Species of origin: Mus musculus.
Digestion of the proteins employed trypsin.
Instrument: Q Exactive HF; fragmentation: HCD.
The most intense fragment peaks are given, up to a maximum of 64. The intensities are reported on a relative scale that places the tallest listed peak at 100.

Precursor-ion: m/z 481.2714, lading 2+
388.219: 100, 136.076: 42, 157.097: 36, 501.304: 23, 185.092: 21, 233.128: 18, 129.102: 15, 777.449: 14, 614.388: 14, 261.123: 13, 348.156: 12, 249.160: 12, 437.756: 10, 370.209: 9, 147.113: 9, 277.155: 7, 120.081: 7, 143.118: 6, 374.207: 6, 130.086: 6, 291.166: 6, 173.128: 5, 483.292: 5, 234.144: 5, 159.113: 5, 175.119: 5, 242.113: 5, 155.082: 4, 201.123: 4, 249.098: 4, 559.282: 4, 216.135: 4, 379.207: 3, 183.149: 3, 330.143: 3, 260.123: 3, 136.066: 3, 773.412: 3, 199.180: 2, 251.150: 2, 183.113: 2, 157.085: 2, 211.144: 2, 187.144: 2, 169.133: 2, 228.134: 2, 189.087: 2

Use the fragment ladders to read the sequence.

Precursor record: m/z 481.2714 | charge 2+ | neutral mass 960.528 Da.

y series, C-terminal residue first, counted from water plus a proton (19.018):
y1 147.113: +128.095 = K
y2 234.144: +87.031 = S
y3 291.166: +57.022 = G
y4 388.219: +97.053 = P
y5 501.304: +113.085 = L/I
y6 614.388: +113.084 = L/I
y7 777.449: +163.061 = Y
Gap between the last y ion and the whole peptide (MH+): 184.09 = a gap consistent with P + S

b series | from N-terminus | start H+ (1.007):
b2 185.092: +184.085 = a gap consistent with P + S
b3 348.156: +163.064 = Y

So far the sequence reads <gap 184.085>YLLPGSK, with masses in place of the unread parts. Any L could be I.

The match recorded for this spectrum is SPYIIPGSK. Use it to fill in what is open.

- SP: calculated 184.085, observed 184.085
The whole peptide comes to 960.528 Da, against 960.528 measured.

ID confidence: 99%
Annotated peaks: {"y1-H2O": 129.10, "y1-NH3": 130.09, "imm. Y": 136.08, "y1": 147.11, "int PG": 155.08, "a2": 157.10, "int IP-CO": 183.15, "b2": 185.09, "int IP": 211.14, "y2-H2O": 216.14, "int PY-CO": 233.13, "y2": 234.14, "int PGS": 242.11, "int YI-CO": 249.16, "int PY": 261.12, "int YI": 277.16, "y3": 291.17, "b3-H2O": 330.14, "b3": 348.16, "y4-H2O": 370.21, "int PYI": 374.21, "y4": 388.22, "y8^2": 437.76, "y5-H2O": 483.29, "y5": 501.30, "y6": 614.39, "y7": 777.45}